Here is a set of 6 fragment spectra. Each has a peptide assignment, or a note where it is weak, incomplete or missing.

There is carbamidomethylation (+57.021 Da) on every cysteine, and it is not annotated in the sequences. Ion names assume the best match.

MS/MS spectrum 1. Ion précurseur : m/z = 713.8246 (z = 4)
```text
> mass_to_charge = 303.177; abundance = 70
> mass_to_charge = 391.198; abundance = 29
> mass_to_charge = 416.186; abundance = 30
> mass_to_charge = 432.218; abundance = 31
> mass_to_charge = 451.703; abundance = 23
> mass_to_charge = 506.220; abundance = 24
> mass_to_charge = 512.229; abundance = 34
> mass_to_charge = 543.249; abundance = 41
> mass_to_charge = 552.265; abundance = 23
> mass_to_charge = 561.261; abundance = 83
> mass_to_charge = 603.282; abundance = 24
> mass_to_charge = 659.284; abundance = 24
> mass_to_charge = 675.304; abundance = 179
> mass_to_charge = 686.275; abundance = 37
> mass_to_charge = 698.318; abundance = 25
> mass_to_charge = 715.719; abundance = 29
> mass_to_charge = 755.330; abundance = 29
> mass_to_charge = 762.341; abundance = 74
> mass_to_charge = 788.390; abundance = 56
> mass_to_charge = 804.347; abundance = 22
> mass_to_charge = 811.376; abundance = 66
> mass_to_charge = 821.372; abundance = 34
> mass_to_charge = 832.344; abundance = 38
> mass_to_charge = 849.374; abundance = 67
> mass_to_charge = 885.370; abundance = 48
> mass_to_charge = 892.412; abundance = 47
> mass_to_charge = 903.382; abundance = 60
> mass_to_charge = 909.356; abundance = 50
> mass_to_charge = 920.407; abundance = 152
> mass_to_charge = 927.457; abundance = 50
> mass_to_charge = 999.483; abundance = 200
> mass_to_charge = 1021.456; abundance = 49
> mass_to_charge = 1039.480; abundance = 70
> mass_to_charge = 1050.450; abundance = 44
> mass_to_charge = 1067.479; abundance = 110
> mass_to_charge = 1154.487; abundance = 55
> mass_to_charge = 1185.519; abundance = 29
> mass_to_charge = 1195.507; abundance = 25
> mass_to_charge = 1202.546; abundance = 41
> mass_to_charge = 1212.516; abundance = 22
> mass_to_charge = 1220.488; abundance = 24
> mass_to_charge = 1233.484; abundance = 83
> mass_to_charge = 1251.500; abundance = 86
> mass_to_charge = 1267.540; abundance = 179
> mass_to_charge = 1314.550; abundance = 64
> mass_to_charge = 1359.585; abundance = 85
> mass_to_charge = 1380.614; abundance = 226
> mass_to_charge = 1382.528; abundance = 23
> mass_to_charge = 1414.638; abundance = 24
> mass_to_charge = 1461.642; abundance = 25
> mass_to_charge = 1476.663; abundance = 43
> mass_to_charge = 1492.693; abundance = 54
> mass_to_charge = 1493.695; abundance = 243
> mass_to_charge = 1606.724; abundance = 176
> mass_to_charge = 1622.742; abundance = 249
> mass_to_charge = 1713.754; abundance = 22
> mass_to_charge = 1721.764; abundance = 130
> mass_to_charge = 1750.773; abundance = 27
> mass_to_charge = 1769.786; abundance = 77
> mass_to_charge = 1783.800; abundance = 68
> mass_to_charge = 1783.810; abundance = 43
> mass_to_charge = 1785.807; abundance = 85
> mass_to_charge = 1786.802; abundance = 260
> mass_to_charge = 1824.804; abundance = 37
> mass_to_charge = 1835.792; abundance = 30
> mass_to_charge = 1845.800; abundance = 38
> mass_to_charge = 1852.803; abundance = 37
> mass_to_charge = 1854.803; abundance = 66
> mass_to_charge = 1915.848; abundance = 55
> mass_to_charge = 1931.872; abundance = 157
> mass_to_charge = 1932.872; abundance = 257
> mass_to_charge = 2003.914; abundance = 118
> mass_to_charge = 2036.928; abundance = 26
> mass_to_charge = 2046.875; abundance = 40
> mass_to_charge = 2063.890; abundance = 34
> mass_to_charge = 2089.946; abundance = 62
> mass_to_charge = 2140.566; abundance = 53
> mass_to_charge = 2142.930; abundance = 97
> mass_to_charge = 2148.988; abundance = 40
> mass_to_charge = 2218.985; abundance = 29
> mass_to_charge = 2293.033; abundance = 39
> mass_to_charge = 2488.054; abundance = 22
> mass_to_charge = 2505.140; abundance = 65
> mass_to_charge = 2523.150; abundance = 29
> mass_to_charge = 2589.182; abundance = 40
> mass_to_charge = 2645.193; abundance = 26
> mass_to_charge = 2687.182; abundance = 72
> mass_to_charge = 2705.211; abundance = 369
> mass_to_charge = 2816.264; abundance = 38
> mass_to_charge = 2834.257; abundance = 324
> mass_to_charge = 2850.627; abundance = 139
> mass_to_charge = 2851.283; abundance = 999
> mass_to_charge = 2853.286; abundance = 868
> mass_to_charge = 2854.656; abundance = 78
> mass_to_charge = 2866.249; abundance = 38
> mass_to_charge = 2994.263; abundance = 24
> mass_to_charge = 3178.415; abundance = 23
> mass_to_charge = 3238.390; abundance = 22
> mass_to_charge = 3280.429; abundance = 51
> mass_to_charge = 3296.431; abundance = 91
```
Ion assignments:
  1932.872 y16
  2003.914 y17 +A
  561.261 b5
  675.304 b6 +N
  762.341 b7 +S
  849.374 b8 +S
  920.407 b9 +A
  1915.848 y16-NH3
  543.249 b5-H2O
  832.344 b8-NH3
  903.382 b9-NH3
  821.372 a8
  892.412 a9
Best hit: QMSLTNSSACHLLCWAGTQETTDIK (prob. 60%)

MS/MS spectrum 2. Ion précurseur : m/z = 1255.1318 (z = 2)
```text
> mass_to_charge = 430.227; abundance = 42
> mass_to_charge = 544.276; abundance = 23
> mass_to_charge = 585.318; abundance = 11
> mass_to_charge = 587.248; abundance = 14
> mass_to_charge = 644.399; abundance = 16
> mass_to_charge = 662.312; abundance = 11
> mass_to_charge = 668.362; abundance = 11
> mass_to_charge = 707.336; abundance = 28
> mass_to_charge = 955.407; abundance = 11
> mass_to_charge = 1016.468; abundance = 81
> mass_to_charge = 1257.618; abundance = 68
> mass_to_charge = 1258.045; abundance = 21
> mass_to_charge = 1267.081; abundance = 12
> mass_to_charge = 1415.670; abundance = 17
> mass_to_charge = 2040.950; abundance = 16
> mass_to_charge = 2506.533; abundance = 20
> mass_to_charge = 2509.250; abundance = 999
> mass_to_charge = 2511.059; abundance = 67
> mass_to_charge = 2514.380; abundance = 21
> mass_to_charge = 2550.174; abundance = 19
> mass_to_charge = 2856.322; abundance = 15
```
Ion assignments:
  430.227 y4
  544.276 y5 +N
  707.336 y6 +Y
  1016.468 y9 +PPD
  585.318 b6
  2509.250 p
Best hit: LGSLVDEFKELVYPPDYNPEGK (prob. 60%)

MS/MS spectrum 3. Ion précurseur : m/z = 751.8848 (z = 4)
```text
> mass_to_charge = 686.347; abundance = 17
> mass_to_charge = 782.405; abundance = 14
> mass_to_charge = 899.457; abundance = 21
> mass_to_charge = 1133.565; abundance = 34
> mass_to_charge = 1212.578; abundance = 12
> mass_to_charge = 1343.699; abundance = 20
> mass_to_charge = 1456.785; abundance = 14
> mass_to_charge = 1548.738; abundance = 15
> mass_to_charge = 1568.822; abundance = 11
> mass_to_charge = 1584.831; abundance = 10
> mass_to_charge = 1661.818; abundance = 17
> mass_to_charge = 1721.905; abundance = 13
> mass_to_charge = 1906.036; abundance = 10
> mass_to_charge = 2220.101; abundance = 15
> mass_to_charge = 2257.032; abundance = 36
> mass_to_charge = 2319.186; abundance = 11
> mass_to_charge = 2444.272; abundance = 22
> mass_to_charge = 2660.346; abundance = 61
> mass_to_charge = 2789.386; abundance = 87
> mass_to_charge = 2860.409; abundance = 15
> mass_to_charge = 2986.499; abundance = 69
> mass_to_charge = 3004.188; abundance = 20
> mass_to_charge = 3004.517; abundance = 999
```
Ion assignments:
  686.347 y6
  899.457 y8 +NV
  1133.565 y10 +PH
  1343.699 y12 +PL
  1456.785 y13 +L
  1721.905 y15 +HQ
  1906.036 y17 +LA
  782.405 y20+++ +FYE
  2444.272 y21 +V
  2660.346 y23 +SE
  2789.386 y24 +E
  1212.578 b10
  1548.738 b13 +AHQ
  1661.818 b14 +L
  2220.101 b19
  2319.186 b20 +V
  3004.517 p
Best hit: SKESEVFYELAHQLPLPHNVSSHLDK (prob. 99%)
Formula: C135H206N36O42

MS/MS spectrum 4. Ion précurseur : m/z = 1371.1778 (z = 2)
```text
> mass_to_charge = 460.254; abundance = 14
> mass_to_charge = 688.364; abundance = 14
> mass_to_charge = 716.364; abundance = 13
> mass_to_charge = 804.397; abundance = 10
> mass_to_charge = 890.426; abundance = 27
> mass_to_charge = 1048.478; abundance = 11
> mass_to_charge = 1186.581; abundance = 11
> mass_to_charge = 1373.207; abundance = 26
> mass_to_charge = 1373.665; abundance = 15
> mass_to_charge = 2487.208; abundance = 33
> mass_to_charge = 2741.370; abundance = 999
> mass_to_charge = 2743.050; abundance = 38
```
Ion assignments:
  460.254 y4
  688.364 y6 +ID
  890.426 y8 +SD
  2741.370 p
Best hit: GISLNPEQWSQLKEQISDIDDAVR (prob. 60%)

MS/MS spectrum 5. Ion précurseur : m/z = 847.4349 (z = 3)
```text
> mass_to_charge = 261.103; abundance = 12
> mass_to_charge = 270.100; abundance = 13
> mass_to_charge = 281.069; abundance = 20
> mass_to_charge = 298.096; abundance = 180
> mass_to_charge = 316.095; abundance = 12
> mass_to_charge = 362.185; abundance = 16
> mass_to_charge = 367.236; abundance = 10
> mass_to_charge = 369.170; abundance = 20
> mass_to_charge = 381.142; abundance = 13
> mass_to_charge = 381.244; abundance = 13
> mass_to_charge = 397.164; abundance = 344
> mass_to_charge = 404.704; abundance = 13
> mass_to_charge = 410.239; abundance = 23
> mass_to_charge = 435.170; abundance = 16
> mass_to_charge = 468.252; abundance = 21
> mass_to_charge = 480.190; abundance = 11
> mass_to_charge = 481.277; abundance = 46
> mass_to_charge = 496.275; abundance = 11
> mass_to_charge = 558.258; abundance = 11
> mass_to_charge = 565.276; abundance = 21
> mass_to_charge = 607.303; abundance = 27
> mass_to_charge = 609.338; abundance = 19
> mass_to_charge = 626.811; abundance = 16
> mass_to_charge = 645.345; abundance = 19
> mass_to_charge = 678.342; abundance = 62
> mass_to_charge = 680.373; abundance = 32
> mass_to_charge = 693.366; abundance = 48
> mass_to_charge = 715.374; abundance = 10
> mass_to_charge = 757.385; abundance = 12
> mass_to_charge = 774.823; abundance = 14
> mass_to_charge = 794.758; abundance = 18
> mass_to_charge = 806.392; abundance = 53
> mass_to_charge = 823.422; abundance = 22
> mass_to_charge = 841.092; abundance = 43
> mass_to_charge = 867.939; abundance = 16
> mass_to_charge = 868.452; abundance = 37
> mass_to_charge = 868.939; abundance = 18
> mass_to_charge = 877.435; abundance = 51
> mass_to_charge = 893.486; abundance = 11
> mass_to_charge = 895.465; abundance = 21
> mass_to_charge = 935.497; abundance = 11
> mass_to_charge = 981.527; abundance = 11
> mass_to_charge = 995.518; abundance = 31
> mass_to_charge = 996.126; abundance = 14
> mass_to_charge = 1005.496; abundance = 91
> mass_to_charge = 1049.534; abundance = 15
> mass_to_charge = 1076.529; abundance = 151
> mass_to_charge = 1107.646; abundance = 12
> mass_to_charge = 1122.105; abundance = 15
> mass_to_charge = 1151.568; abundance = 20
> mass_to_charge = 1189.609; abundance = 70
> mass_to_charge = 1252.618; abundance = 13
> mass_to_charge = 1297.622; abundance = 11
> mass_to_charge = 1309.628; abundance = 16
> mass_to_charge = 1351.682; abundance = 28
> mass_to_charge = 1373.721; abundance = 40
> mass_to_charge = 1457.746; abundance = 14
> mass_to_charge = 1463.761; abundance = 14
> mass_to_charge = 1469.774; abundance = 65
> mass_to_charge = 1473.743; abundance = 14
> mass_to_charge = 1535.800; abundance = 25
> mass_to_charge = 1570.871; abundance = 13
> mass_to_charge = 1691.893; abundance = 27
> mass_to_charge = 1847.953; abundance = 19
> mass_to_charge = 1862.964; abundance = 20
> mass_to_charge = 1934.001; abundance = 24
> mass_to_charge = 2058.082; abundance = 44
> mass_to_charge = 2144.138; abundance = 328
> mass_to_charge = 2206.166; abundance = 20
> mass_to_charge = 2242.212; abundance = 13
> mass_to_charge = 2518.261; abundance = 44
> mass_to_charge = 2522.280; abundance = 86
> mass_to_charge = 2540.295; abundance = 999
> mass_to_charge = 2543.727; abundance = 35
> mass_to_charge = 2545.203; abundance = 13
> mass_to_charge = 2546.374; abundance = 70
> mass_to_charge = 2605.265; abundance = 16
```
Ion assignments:
  565.276 y4
  693.366 y5 +K
  935.497 y7 +LE
  468.252 y7++
  1151.568 y9 +SE
  1252.618 y10 +T
  626.811 y10++
  1351.682 y11 +V
  1535.800 y13 +AL
  1862.964 y16 +QAQ
  1934.001 y17 +A
  2144.138 y19 +PL
  1122.105 y20++ +V
  298.096 b2 +CH
  397.164 b3 +V
  607.303 b5 +PL
  678.342 b6 +A
  806.392 b7 +Q
  877.435 b8 +A
  1005.496 b9 +Q
  1076.529 b10 +A
  1189.609 b11 +L
  1847.953 b17
  823.422 y14-H2O++
  270.100 a2
  369.170 a3
  2540.295 p
  410.239 int. PLAQ
  481.277 int. PLAQA
  609.338 int. PLAQAQ
Best hit: CHVPLAQAQALVTSELEKFQDR (prob. 99%)
Formula: C110H178N32O35S

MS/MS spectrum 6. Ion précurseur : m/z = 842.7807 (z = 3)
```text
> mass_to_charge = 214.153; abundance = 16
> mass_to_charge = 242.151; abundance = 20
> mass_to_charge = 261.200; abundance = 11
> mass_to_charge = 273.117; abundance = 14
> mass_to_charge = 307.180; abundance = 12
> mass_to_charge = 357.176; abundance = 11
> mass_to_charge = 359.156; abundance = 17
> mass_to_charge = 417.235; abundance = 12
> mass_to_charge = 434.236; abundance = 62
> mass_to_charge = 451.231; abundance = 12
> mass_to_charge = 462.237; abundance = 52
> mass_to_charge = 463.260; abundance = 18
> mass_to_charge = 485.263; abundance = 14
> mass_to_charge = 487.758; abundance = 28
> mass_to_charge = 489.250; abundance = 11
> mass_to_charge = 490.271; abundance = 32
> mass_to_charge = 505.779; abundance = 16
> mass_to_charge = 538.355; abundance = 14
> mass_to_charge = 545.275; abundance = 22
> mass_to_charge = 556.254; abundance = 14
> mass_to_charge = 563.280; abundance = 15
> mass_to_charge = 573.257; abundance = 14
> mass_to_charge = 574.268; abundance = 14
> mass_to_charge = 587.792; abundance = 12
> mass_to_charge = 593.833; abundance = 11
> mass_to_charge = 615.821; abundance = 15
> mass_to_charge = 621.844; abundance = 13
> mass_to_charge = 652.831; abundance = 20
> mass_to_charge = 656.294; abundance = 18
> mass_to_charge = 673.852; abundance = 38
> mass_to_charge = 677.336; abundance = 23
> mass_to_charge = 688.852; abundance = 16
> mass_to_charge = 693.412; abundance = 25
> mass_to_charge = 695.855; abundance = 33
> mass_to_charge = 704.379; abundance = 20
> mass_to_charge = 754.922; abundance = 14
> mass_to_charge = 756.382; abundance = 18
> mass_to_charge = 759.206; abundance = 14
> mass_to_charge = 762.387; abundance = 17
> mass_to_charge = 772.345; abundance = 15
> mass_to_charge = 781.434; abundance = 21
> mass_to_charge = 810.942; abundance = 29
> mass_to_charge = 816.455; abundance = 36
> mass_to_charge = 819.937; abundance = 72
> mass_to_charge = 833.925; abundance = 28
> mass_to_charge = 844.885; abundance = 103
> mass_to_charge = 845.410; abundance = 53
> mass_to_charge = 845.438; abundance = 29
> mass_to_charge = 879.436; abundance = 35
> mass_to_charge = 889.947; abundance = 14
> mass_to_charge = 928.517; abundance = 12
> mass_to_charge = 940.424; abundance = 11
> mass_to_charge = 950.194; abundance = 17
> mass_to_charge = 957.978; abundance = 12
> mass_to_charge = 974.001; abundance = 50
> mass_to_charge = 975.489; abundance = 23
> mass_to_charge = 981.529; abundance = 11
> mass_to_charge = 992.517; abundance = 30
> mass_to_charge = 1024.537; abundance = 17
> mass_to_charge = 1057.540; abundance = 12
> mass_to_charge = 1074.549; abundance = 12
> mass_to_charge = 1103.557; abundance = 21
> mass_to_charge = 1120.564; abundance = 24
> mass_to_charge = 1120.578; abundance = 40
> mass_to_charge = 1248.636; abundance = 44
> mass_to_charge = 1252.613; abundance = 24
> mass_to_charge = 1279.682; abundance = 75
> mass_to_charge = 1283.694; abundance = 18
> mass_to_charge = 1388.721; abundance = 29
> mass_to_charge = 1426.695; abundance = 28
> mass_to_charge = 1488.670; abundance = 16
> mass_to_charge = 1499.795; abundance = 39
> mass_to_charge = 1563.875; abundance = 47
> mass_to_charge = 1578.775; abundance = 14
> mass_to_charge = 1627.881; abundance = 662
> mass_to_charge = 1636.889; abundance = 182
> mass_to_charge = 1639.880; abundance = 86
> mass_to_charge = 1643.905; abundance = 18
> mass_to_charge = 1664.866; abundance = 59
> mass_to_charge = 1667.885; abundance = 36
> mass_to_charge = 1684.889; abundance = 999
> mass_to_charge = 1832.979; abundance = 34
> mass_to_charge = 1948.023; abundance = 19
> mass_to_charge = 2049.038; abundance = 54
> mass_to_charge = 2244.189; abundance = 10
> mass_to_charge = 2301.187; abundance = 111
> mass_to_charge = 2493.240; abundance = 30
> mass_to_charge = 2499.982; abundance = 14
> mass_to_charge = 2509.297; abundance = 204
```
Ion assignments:
  693.412 y6
  490.271 y10++
  1832.979 y18
  974.001 y19++ +N
  1024.537 y20++ +T
  2244.189 y22 +PV
  2301.187 y23 +G
  879.436 b9
  992.517 b10 +L
  1120.578 b11 +Q
  1248.636 b12 +Q
  417.235 y8-H2O++
  1388.721 y14-H2O
  462.237 b5-NH3
  563.280 b6-NH3
  677.336 b7-NH3
  975.489 b10-NH3
  1103.557 b11-NH3
Best hit: QPGPVTNGQLQQPTTGAASGGYIKR (prob. 90%)
Formula: C108H176N34O36

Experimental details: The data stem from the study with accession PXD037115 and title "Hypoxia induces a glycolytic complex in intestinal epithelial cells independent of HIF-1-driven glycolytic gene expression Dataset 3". Source organism: Homo sapiens. The study asks how hypoxia promotes glycolysis beyond HIF-1-driven transcription of glycolytic enzymes. Rate-limiting glycolytic enzymes were immunoprecipitated from Caco-2 intestinal epithelial cells kept in normoxia or hypoxia (1% O2), and their interactomes were analysed by mass spectrometry. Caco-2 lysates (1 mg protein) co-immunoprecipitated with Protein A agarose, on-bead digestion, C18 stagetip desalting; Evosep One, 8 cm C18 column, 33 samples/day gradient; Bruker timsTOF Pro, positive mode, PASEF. Protein cleavage by trypsin. Processing: isotope clusters collapsed and converted to charge 1; other peaks left as measured.